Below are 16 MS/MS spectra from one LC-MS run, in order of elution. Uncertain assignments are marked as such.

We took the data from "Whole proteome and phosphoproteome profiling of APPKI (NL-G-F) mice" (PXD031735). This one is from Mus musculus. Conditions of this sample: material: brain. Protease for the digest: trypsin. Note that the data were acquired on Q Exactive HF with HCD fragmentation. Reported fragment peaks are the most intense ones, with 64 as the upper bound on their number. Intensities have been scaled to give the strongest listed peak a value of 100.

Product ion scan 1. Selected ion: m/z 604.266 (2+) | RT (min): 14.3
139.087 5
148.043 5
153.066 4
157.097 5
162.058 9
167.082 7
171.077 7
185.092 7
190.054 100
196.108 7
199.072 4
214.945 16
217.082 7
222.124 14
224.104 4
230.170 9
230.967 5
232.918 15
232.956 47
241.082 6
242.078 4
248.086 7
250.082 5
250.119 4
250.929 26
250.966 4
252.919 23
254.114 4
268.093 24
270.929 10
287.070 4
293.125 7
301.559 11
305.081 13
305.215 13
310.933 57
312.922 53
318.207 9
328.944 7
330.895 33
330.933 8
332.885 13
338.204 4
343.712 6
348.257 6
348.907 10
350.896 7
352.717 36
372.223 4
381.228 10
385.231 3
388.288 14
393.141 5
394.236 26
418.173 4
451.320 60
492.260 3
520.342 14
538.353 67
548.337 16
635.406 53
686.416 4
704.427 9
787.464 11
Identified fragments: 451.32 [y1], 538.35 [y2], 635.41 [y3], 190.05 [b1], 305.08 [b2], 520.34 [y2-H2O], 704.43 [y4-H3PO4], 352.72 [y4-H3PO4 2+], 241.08 [b2-CH4SO], 287.07 [b2-H2O], 162.06 [a1], 305.22 [cleaved tag]
Rank 1: (ac)-M(ox)DTS(ph)PSK(tmtpro) [high, 98%]
Calculated mass: 1206.5164 Da
Order taken from the database: T3-S4

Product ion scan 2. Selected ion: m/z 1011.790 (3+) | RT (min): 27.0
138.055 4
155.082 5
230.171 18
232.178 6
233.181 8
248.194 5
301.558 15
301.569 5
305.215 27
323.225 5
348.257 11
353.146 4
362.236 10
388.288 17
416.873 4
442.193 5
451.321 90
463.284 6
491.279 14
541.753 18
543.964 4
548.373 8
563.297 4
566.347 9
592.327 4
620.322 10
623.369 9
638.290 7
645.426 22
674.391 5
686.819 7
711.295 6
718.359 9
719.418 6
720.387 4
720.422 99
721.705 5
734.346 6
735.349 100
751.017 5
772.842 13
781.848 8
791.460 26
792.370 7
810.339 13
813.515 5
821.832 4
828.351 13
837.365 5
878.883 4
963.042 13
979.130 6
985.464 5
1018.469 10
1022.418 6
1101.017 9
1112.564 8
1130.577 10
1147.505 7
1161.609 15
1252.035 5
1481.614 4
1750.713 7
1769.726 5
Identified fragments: 451.32 [y1], 566.35 [y2], 623.37 [y3], 720.42 [y4], 791.46 [y5], 1161.61 [y9], 362.24 [b1], 491.28 [b2], 620.32 [b3], 735.35 [b4], 792.37 [b5], 1018.47 [b7], 1147.51 [b8], 821.83 [b12 2+], 1101.02 [y19-H3PO4 2+], 686.82 [b10-H3PO4 2+], 772.84 [b12-H3PO4 2+], 837.37 [b13-H3PO4 2+], 463.28 [a2], 592.33 [a3], 979.13 [prec-H3PO4 3+], 155.08 [int. GP], 442.19 [int. PGSEA], 305.22 [cleaved tag]
Rank 1: (tmtpro)-GEEDGPEERS(ph)GDETPGSEAPGDK(tmtpro) [high, 99%]
Calculated mass: 3032.3381 Da
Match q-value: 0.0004
Order taken from the database: P6-E7, R9-D12, E13-T14, P15-E18

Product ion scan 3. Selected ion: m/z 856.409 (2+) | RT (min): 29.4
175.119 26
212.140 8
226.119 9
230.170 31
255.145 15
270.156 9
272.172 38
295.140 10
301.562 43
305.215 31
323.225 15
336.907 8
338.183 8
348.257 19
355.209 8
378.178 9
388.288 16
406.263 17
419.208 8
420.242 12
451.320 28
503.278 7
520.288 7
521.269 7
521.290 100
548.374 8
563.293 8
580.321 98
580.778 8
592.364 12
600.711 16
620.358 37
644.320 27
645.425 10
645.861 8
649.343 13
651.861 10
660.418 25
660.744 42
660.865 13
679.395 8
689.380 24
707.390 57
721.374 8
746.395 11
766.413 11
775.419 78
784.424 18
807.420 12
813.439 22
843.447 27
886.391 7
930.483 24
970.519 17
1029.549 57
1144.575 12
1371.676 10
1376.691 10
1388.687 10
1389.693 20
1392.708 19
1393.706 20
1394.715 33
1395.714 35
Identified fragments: 175.12 [y1], 272.17 [y2], 419.21 [y3], 644.32 [y5], 406.26 [b1], 521.29 [b2], 620.36 [b3], 707.39 [b4], 255.15 [y2-NH3], 355.21 [y3-CH4SO], 580.32 [y5-CH4SO], 503.28 [b2-H2O], 689.38 [b4-H2O], 970.52 [b7-H3PO4], 592.36 [a3], 679.40 [a4], 807.42 [prec-H3PO4 2+], 305.22 [cleaved tag]
Rank 1: (tmtpro)-TDVSPPS(ph)PQM(ox)PR [high, 99%]
Calculated mass: 1710.7973 Da
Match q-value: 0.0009
Order taken from the database: P5-S7, P8-Q9

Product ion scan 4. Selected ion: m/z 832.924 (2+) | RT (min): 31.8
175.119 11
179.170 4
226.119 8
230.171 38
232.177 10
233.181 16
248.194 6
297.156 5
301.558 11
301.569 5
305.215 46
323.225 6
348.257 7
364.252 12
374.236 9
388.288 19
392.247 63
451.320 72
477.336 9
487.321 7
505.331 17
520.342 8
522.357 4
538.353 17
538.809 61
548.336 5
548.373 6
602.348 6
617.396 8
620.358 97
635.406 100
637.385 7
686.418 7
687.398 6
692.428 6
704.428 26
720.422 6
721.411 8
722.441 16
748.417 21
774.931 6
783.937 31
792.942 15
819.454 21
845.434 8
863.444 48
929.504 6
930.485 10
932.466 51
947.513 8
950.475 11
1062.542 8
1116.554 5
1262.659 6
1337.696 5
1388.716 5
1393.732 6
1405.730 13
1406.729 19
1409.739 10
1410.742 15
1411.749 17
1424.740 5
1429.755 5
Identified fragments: 451.32 [y1], 538.35 [y2], 635.41 [y3], 392.25 [b1], 505.33 [b2], 620.36 [b3], 748.42 [b4], 863.44 [b5], 520.34 [y2-H2O], 617.40 [y3-H2O], 704.43 [y4-H3PO4], 819.45 [y5-H3PO4], 947.51 [y6-H3PO4], 1062.54 [y7-H3PO4], 487.32 [b2-H2O], 602.35 [b3-H2O], 845.43 [b5-H2O], 932.47 [b6-H3PO4], 1116.55 [b8-H3PO4], 364.25 [a1], 477.34 [a2], 720.42 [a4], 783.94 [prec-H3PO4 2+], 305.22 [cleaved tag]
Rank 1: (tmtpro)-SLDQDS(ph)PSK(tmtpro) [high, 99%]
Calculated mass: 1663.8315 Da
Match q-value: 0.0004
Order taken from the database: none

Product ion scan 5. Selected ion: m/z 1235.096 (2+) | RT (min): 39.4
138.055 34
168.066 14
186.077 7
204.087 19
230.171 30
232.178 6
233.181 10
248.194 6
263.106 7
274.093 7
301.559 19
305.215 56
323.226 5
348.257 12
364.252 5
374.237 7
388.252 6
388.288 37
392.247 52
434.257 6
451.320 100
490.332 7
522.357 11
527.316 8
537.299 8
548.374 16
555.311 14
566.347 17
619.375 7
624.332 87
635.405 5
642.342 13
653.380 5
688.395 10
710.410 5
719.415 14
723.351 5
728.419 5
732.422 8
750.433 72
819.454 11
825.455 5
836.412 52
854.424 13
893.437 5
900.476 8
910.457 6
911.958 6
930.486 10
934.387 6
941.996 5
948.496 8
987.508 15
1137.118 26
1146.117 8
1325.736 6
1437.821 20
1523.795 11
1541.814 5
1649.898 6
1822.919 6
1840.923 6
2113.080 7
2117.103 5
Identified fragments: 451.32 [y1], 566.35 [y2], 653.38 [y3], 750.43 [y4], 392.25 [b1], 555.31 [b2], 934.39 [b5], 732.42 [y4-H2O], 819.45 [y5-H3PO4], 948.50 [y6-H3PO4], 1437.82 [y8-H3PO4], 719.42 [y8-H3PO4 2+], 1649.90 [y10-H3PO4], 825.46 [y10-H3PO4 2+], 537.30 [b2-H2O], 624.33 [b3-H3PO4], 836.41 [b5-H3PO4], 893.44 [b6-H3PO4], 1325.74 [b7-H3PO4], 364.25 [a1], 527.32 [a2], 490.33 [int. GK(tmtpro)], 619.38 [int. GK(tmtpro)E], 305.22 [cleaved tag]
Rank 1: (tmtpro)-SYS(ph)PDGK(tmtpro)ES(ph)PSDK(tmtpro) [high, 99%]
Calculated mass: 2468.1695 Da
Order taken from the database: S3-D5, G6-S9

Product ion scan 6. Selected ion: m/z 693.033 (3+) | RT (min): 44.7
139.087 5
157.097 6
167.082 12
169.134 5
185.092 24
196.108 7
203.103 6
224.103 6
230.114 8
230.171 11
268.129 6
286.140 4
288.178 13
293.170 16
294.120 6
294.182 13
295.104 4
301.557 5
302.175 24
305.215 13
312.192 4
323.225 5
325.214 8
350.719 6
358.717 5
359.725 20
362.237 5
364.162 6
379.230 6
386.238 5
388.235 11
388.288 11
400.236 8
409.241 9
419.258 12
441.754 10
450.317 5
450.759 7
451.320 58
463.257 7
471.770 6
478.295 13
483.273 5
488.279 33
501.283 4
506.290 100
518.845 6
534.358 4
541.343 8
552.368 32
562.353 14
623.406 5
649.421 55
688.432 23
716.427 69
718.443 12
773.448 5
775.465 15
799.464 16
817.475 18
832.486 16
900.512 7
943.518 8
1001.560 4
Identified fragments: 451.32 [y1], 552.37 [y2], 649.42 [y3], 325.21 [y3 2+], 362.24 [b1], 419.26 [b2], 506.29 [b3], 716.43 [b5], 817.48 [b6], 534.36 [y2-H2O], 718.44 [y4-H3PO4], 359.73 [y4-H3PO4 2+], 775.47 [y5-H3PO4], 388.24 [y5-H3PO4 2+], 832.49 [y6-H3PO4], 488.28 [b3-H2O], 799.46 [b6-H2O], 900.51 [b7-H2O], 1001.56 [b8-H2O], 478.30 [a3], 688.43 [a5], 157.10 [int. SP-CO], 167.08 [int. SP-H2O], 185.09 [int. SP], 203.10 [int. TT], 230.11 [int. TQ], 294.18 [int. PLT-H2O], 312.19 [int. PLT], 305.22 [cleaved tag]
Rank 1: (tmtpro)-GGSPLTTTQGGS(ph)PTK(tmtpro) [high, 99%]
Calculated mass: 2076.0749 Da
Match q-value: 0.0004
Order taken from the database: P4-L5, T7-S12

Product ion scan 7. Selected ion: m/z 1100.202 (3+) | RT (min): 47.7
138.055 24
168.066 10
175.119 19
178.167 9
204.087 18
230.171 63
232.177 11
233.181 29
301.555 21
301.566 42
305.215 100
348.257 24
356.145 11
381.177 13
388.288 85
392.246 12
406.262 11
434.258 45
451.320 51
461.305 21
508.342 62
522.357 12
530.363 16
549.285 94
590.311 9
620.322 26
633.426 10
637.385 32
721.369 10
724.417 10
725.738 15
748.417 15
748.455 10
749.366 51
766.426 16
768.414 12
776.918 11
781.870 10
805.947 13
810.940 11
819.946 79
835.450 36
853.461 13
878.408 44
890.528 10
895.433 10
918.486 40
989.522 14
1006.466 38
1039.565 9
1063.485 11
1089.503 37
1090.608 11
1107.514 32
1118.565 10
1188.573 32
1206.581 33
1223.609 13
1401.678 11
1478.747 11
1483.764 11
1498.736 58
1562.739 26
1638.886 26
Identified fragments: 451.32 [y1], 508.34 [y2], 637.39 [y3], 766.43 [y4], 434.26 [b1], 549.29 [b2], 620.32 [b3], 749.37 [b4], 878.41 [b5], 1006.47 [b6], 1107.51 [b7], 1206.58 [b8], 1638.89 [b9], 819.95 [b9 2+], 748.42 [y4-H2O], 835.45 [y5-H3PO4], 1562.74 [y12-H3PO4], 781.87 [y12-H3PO4 2+], 1089.50 [b7-H2O], 1188.57 [b8-H2O], 810.94 [b9-H2O 2+], 406.26 [a1], 721.37 [a4], 356.15 [int. PEE], 381.18 [int. PGPE], 530.36 [int. K(tmtpro)P], 633.43 [int. TVK(tmtpro)], 305.22 [cleaved tag]
Rank 1: (tmtpro)-EDAEEQTVK(tmtpro)PGPEEAM(ox)S(ph)EEGK(tmtpro) [high, 98%]
Calculated mass: 3297.5781 Da
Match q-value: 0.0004
Order taken from the database: P10-S17

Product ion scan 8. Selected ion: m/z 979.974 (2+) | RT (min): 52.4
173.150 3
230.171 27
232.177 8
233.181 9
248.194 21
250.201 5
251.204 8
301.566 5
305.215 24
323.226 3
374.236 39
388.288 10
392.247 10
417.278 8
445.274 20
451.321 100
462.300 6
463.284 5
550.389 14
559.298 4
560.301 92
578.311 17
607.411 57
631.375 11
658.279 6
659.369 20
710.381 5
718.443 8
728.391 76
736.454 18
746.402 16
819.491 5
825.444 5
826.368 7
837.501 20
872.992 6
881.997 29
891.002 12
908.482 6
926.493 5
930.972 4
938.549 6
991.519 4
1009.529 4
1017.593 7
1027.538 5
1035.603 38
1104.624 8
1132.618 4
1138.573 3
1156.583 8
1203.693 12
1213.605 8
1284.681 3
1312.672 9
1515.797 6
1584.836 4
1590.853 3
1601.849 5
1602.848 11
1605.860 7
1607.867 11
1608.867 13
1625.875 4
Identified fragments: 451.32 [y1], 550.39 [y2], 607.41 [y3], 736.45 [y4], 837.50 [y5], 938.55 [y6], 1035.60 [y7], 658.28 [b3], 718.44 [y4-H2O], 819.49 [y5-H2O], 1017.59 [y7-H2O], 1104.62 [y8-H3PO4], 1203.69 [y9-H3PO4], 445.27 [b2-H3PO4], 560.30 [b3-H3PO4], 659.37 [b4-H3PO4], 826.37 [b5-H3PO4], 305.22 [cleaved tag]
Rank 1: (tmtpro)-S(ph)ADVS(ph)PTTEGVK(tmtpro) [high, 99%]
Calculated mass: 1957.9296 Da
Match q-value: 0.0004
Order taken from the database: S1-D3, V4-S5

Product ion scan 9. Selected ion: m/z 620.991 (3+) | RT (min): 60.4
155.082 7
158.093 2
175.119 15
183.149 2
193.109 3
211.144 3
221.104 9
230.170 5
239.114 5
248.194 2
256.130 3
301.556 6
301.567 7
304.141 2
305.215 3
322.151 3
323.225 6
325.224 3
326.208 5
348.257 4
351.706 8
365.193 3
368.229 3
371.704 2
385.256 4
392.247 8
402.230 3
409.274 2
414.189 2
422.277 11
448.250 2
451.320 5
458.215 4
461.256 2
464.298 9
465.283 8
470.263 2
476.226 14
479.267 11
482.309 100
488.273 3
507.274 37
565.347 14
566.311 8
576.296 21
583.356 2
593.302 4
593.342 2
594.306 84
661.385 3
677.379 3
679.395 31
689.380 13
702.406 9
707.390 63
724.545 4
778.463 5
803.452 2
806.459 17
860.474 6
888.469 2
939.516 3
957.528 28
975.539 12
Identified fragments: 175.12 [y1], 385.26 [y3], 482.31 [y4], 392.25 [b1], 507.27 [b2], 594.31 [b3], 707.39 [b4], 806.46 [b5], 158.09 [y1-NH3], 368.23 [y3-NH3], 464.30 [y4-H2O], 465.28 [y4-NH3], 565.35 [y5-H3PO4], 702.41 [y6-H3PO4], 351.71 [y6-H3PO4 2+], 803.45 [y7-H3PO4], 402.23 [y7-H3PO4 2+], 860.47 [y8-H3PO4], 957.53 [y9-H3PO4], 479.27 [y9-H3PO4 2+], 576.30 [b3-H2O], 689.38 [b4-H2O], 566.31 [a3], 679.40 [a4], 778.46 [a5], 155.08 [int. PG], 183.15 [int. PI-CO], 211.14 [int. PI], 221.10 [int. TH-H2O], 239.11 [int. TH], 256.13 [int. PGT], 305.22 [cleaved tag]
Rank 1: (tmtpro)-SDSLVPGTHT(ph)PPIR [high, 98%]
Calculated mass: 1859.9467 Da
Order taken from the database: P6-T10, P12-I13

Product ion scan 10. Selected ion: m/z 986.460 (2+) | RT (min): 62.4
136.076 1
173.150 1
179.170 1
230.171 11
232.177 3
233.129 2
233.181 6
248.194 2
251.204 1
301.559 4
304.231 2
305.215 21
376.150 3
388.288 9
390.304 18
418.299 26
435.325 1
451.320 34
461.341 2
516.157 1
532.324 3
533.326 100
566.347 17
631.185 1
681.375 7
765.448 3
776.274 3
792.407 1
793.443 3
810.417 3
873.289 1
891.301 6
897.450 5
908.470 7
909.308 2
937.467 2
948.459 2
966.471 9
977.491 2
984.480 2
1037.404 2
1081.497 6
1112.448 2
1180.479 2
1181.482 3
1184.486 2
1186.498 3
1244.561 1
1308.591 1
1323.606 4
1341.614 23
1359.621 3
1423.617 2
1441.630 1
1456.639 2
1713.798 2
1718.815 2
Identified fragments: 451.32 [y1], 566.35 [y2], 681.38 [y3], 810.42 [y4], 897.45 [y5], 418.30 [b1], 533.33 [b2], 793.44 [b4], 908.47 [b5], 792.41 [y4-H2O], 966.47 [y6-H3PO4], 1081.50 [y7-H3PO4], 1244.56 [y8-H3PO4], 1341.61 [y9-H3PO4], 1456.64 [y10-H3PO4], 977.49 [b6-H3PO4], 1308.59 [b9-H3PO4], 1423.62 [b10-H3PO4], 390.30 [a1], 765.45 [a4], 937.47 [prec-H3PO4 2+], 376.15 [int. DPY], 136.08 [immonium Y], 305.22 [cleaved tag]
Rank 1: (tmtpro)-LDPYDS(ph)SEDDK(tmtpro) [high, 98%]
Calculated mass: 1970.9007 Da
Order taken from the database: P3-Y4

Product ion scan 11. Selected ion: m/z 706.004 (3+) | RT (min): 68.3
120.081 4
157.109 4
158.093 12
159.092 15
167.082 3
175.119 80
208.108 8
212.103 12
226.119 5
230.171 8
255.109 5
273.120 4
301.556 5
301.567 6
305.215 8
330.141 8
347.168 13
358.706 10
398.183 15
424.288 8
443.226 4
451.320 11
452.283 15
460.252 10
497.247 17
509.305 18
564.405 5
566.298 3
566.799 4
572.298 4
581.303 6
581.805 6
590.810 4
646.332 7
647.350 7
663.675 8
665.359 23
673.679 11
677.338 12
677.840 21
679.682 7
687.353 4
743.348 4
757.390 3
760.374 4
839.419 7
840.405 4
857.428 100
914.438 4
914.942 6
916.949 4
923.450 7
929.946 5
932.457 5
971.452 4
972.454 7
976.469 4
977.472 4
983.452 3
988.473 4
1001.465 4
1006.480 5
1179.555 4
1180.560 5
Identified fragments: 175.12 [y1], 347.17 [y3], 460.25 [y4], 646.33 [y5], 760.37 [y6], 857.43 [y7], 972.45 [y8], 677.34 [y11 2+], 452.28 [b1], 509.31 [b2], 971.45 [b14 2+], 157.11 [y1-H2O], 158.09 [y1-NH3], 273.12 [y2-NH3], 330.14 [y3-NH3], 443.23 [y4-NH3], 743.35 [y6-NH3], 839.42 [y7-H2O], 840.41 [y7-NH3], 665.36 [b4-H3PO4], 581.30 [b8-H3PO4 2+], 424.29 [a1], 212.10 [int. PN], 226.12 [int. PQ], 398.18 [int. PNW], 497.25 [int. PQRD], 120.08 [immonium F], 159.09 [immonium W], 305.22 [cleaved tag], 581.81 [b8-H3PO4 2+ 13C]
Rank 1: (tmtpro)-FGSS(ph)PQRDPNWIGDR [fairly high, 90%]; (tmtpro)-FGS(ph)SPQRDPNWIGDR [very low, 10%]
Calculated mass: 2114.9860 Da
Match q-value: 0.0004
Order taken from the database: S3-S4, P5-R7, G13-D14

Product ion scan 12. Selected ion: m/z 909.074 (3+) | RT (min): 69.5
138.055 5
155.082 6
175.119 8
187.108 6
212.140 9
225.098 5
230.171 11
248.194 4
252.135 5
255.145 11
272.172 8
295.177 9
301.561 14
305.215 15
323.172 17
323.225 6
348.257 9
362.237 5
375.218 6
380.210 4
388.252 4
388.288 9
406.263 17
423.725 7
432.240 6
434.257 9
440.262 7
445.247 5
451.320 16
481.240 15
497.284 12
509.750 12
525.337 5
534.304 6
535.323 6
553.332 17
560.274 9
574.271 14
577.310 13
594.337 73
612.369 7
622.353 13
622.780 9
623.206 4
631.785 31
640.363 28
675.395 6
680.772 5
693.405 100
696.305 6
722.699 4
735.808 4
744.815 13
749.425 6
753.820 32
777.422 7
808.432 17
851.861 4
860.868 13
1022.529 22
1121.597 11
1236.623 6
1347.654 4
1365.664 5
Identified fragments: 175.12 [y1], 272.17 [y2], 440.26 [y4], 497.28 [y5], 594.34 [y6], 693.41 [y7], 808.43 [y8], 1022.53 [y10], 1121.60 [y11], 1236.62 [y12], 1365.66 [y13], 406.26 [b1], 553.33 [b2], 640.36 [b3], 777.42 [b4], 680.77 [b9 2+], 255.15 [y2-NH3], 577.31 [y6-NH3], 445.25 [y9-H2O 2+], 1347.65 [y13-H2O], 535.32 [b2-H2O], 622.35 [b3-H2O], 380.21 [b4-H2O 2+], 423.73 [b5-H3PO4 2+], 481.24 [b6-H3PO4 2+], 509.75 [b7-H3PO4 2+], 574.27 [b8-H3PO4 2+], 631.79 [b9-H3PO4 2+], 696.31 [b10-H3PO4 2+], 753.82 [b11-H3PO4 2+], 860.87 [b13-H3PO4 2+], 525.34 [a2], 612.37 [a3], 749.43 [a4], 155.08 [int. PG], 225.10 [int. SH], 252.14 [int. PGP], 323.17 [int. PGPA], 305.22 [cleaved tag]
Rank 1: (tmtpro)-TFSHS(ph)DGEDEDVDVDVPGPAPR [fairly high, 95%]
Calculated mass: 2724.1877 Da
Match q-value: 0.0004
Order taken from the database: S5-D9, D13-V14, P19-A20

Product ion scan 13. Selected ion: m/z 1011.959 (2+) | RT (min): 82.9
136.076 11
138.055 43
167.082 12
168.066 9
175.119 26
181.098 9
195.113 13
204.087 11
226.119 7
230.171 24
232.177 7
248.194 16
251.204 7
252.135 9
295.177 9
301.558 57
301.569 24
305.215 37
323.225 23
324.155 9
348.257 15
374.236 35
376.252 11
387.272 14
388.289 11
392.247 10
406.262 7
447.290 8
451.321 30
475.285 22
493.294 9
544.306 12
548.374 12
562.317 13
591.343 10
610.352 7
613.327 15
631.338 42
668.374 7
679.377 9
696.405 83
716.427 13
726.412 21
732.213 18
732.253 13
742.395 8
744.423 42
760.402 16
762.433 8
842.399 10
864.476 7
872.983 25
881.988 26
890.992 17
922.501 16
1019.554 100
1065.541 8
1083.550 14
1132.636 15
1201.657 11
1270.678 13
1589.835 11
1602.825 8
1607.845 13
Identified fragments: 175.12 [y1], 387.27 [y3], 760.40 [y6], 1083.55 [y9], 392.25 [b1], 493.29 [b2], 696.41 [y6-CH4SO], 742.40 [y6-H2O], 922.50 [y8-CH4SO], 1019.55 [y9-CH4SO], 1065.54 [y9-H2O], 1132.64 [y10-CH4SO], 475.29 [b2-H2O], 562.32 [b3-H3PO4], 842.40 [b5-H3PO4], 305.22 [cleaved tag]
Rank 1: (tmtpro)-STS(ph)S(ph)LPPEPM(ox)EIVR [fairly high, 85%]
Calculated mass: 2021.9107 Da
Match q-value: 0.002
Order taken from the database: S3-L5, P6-E8, P9-E11, I12-V13

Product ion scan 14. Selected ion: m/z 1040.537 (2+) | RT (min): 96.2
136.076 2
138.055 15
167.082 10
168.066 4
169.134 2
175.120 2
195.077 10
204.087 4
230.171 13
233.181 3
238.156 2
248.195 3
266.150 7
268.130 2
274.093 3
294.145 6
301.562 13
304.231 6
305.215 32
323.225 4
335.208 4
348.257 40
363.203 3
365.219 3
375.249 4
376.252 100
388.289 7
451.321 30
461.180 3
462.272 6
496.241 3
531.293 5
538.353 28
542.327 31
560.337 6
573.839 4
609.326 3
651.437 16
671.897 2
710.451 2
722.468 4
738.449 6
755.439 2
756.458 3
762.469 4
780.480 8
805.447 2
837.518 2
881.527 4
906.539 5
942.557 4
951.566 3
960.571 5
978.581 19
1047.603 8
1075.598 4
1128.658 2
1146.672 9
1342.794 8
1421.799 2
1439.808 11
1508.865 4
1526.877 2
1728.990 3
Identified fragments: 451.32 [y1], 538.35 [y2], 651.44 [y3], 780.48 [y4], 881.53 [y5], 978.58 [y6], 376.25 [b1], 762.47 [y4-H2O], 960.57 [y6-H2O], 1047.60 [y7-H3PO4], 1146.67 [y8-H3PO4], 573.84 [y8-H3PO4 2+], 1342.79 [y10-H3PO4], 671.90 [y10-H3PO4 2+], 542.33 [b3-H3PO4], 738.45 [b5-H3PO4], 837.52 [b6-H3PO4], 348.26 [a1], 461.18 [int. PS(ph)PV], 305.22 [cleaved tag]
Rank 1: (tmtpro)-APS(ph)PVVS(ph)PTELSK(tmtpro) [high, 99%]
Calculated mass: 2079.0551 Da
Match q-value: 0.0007
Order taken from the database: P2-S7

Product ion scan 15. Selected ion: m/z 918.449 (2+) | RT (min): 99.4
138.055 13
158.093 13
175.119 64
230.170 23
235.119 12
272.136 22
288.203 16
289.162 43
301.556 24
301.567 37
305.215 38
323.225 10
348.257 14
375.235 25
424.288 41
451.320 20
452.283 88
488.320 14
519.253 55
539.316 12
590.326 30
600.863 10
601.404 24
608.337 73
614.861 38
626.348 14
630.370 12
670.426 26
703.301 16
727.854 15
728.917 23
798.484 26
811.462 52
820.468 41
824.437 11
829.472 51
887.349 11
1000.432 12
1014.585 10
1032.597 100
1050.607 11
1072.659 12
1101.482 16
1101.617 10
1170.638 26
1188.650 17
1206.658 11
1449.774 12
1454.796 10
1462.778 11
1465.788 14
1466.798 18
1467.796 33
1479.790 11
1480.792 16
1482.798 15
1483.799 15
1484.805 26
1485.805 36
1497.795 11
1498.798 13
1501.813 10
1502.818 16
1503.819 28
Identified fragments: 175.12 [y1], 288.20 [y2], 375.24 [y3], 488.32 [y4], 601.40 [y5], 452.28 [b1], 539.32 [b2], 158.09 [y1-NH3], 670.43 [y6-H3PO4], 798.48 [y7-H3PO4], 1032.60 [y9-H3PO4], 608.34 [b3-H3PO4], 424.29 [a1], 305.22 [cleaved tag]
Rank 1: (tmtpro)-FSS(ph)PHQS(ph)LLSIR [fairly high, 90%]
Calculated mass: 1834.8705 Da
Order taken from the database: S3-S7

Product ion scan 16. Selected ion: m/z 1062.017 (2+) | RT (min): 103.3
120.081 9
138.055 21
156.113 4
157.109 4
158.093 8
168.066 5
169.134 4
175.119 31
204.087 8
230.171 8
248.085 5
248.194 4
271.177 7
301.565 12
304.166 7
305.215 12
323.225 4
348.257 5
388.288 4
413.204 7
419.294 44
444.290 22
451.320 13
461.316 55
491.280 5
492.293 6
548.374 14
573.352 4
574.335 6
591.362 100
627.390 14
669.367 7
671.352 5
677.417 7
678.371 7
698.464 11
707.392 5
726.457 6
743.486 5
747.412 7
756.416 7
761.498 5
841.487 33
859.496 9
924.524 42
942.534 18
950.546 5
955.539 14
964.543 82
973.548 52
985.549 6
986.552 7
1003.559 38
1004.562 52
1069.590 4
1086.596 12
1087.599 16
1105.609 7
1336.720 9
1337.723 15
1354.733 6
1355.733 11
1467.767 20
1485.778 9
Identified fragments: 175.12 [y1], 492.29 [y4], 591.36 [y5], 1003.56 [y9], 461.32 [b1], 157.11 [y1-H2O], 158.09 [y1-NH3], 271.18 [y2-NH3], 574.34 [y5-NH3], 985.55 [y9-H2O], 1086.60 [y10-H3PO4], 627.39 [b3-H3PO4], 726.46 [b4-H3PO4], 841.49 [b5-H3PO4], 304.17 [int. VGF], 413.20 [int. PVTD], 120.08 [immonium F], 305.22 [cleaved tag], 986.55 [y9-H2O 13C]
Rank 1: (tmtpro)-RPS(ph)VDT(ph)PVTDVGFLR [medium, 80%]; (tmtpro)-RPS(ph)VDTPVT(ph)DVGFLR [very low, 15%]